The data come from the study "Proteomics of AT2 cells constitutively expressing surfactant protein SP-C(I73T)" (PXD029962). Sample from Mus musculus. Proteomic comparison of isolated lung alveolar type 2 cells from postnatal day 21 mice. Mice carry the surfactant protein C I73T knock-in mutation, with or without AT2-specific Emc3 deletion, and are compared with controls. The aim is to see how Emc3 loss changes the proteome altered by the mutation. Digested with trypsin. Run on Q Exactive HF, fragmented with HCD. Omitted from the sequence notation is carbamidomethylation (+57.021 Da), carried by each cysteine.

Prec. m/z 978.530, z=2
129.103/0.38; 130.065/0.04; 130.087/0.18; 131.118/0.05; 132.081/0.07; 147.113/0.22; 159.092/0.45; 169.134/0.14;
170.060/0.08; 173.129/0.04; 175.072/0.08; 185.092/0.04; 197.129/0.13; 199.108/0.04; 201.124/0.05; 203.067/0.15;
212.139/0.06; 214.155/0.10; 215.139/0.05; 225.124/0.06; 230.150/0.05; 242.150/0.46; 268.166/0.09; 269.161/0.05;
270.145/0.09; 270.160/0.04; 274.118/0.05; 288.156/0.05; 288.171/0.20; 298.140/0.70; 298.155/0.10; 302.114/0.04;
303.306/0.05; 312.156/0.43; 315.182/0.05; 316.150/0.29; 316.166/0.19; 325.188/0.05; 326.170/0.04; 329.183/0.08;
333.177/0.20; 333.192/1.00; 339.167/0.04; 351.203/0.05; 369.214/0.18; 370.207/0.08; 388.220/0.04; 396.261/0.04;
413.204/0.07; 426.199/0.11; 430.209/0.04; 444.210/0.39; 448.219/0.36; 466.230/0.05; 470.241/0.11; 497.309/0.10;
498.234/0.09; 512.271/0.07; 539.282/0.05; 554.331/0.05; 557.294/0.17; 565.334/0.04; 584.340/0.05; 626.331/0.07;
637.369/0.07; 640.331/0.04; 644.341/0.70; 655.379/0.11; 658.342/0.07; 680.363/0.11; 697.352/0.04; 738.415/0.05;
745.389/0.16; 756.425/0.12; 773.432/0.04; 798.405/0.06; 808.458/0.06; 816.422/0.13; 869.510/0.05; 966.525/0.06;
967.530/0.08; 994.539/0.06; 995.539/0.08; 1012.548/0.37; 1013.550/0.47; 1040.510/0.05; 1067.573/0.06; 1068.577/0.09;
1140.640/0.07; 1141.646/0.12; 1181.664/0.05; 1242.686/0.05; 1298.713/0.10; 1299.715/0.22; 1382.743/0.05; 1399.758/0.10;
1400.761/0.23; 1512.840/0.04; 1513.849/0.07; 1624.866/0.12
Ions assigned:
147.113  y1
333.192  y2
448.219  y3
644.341  y5
745.389  y6
1012.548  y9
1298.713  y12
1399.758  y13
1512.840  y14
203.067  b2
316.150  b3
444.210  b4
557.294  b5
658.342  b6
129.103  y1-H2O
130.087  y1-NH3
315.182  y2-H2O
316.166  y2-NH3
430.209  y3-H2O
626.331  y5-H2O
994.539  y9-H2O
1382.743  y13-NH3
298.140  b3-H2O
426.199  b4-H2O
539.282  b5-H2O
640.331  b6-H2O
697.352  b7-H2O
798.405  b8-H2O
175.072  a2
288.156  a3
169.134  internal-PV-CO
173.129  internal-SL-CO
197.129  internal-PV
199.108  internal-TP
201.124  internal-SL
212.139  internal-TK-H2O
214.155  internal-LQ-CO
215.139  internal-LT
230.150  internal-TK
242.150  internal-LQ
268.166  internal-PVA
270.145  internal-ATP
274.118  internal-DW-CO
302.114  internal-DW
312.156  internal-PVD
329.183  internal-SLQ
369.214  internal-PVAT
388.220  internal-TGTK
396.261  internal-KPVA
413.204  internal-TPVD
498.234  internal-PVDW
565.334  internal-PVATPV
159.092  Imm-W
995.539  y9-H2O+i
1013.550  y9+i
1513.849  y14+i
Suggested sequence: DSLQLTGTKPVATPVDWK
Estimated confidence: secure
Could also be: none close
Molecular formula: C88H142N22O28 | Matched intensity: 73% | Backbone bonds with an ion: 11 of 17 | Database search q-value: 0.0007 | Source protein: Peroxiredoxin-6 (Prdx6, O08709) | Taxon: Mus musculus | Observed mass: 1955.045 Da | Cleavage: one end was not made by the enzyme